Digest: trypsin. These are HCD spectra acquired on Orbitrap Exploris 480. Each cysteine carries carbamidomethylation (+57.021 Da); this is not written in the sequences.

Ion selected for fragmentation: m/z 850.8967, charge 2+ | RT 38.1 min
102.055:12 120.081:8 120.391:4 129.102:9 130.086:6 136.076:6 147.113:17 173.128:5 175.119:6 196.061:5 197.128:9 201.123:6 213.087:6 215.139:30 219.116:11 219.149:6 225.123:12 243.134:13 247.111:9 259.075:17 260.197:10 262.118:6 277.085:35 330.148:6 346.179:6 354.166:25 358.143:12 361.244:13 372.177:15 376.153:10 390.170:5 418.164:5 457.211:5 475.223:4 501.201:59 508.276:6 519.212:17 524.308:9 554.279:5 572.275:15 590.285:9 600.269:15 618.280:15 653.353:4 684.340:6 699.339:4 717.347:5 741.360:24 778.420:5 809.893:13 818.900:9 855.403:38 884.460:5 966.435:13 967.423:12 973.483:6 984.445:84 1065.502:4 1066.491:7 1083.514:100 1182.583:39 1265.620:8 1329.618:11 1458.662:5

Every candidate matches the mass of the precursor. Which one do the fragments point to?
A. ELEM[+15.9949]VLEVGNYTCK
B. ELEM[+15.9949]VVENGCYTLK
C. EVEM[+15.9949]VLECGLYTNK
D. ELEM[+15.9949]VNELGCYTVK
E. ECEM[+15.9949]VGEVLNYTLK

ELEM[+15.9949]VVENGCYTLK (B).

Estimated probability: 99%
Peaks accounted for:
102.055 a1
129.102 y1-H2O
130.086 y1-NH3
136.076 Y immonium
147.113 y1
215.139 a2
219.116 int(M[+15.9949]V-CO)
225.123 b2-H2O
243.134 b2
247.111 int(M[+15.9949]V)
259.075 int(EM[+15.9949]-H2O)
260.197 y2
277.085 int(EM[+15.9949])
346.179 int(M[+15.9949]VV)
354.166 b3-H2O
358.143 int(EM[+15.9949]V-H2O)
361.244 y3
372.177 b3
376.153 int(EM[+15.9949]V)
390.170 int(LEM[+15.9949])
475.223 int(EM[+15.9949]VV)
501.201 b4-H2O
519.212 b4
524.308 y4
554.279 b5-CH4SO
590.285 a5
600.269 b5-H2O
618.280 b5
653.353 b6-CH4SO
684.340 y5
699.339 b6-H2O
717.347 b6
741.360 y6
818.900 precursor-CH4SO²⁺
855.403 y7
966.435 y8-H2O
967.423 y8-NH3
984.445 y8
1065.502 y9-H2O
1066.491 y9-NH3
1083.514 y9
1182.583 y10
1265.620 y11-CH4SO
1329.618 y11
1458.662 y12